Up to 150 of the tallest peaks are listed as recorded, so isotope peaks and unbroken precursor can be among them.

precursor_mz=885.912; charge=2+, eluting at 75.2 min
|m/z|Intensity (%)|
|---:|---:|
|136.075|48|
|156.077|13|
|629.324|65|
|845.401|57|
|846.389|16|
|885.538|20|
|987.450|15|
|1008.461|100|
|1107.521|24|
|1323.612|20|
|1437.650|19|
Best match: IGYNTDVYSEPEVER
How sure: 0.90
Other contenders: none close
Modifications: none | Calculated mass: 1769.8108 Da | Bond coverage: 6 of 14 | Protein match: 3-isopropylmalate dehydrogenase (CHLRE_07g325400v5, A8I7N8) | Protein's organism: Chlamydomonas reinhardtii
Interpreted peaks: 629.324: y5 | 845.401: y7 +SE | 1008.461: y8 +Y | 1107.521: y9 +V | 1323.612: y11 +TD | 1437.650: y12 +N | 136.075: imm Y

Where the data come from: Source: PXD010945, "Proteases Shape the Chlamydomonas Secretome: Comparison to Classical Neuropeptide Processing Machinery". The sample derives from Chlamydomonas reinhardtii. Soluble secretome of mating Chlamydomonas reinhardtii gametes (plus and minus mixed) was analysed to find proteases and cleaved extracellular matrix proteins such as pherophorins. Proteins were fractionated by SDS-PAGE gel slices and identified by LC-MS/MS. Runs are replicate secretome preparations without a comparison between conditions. Experimental condition: material: soluble secretome of mating gametes; extract: SDS-PAGE gel slice, tryptic digest. Digestion protease: trypsin. Tandem mass spectra were obtained on Orbitrap Fusion.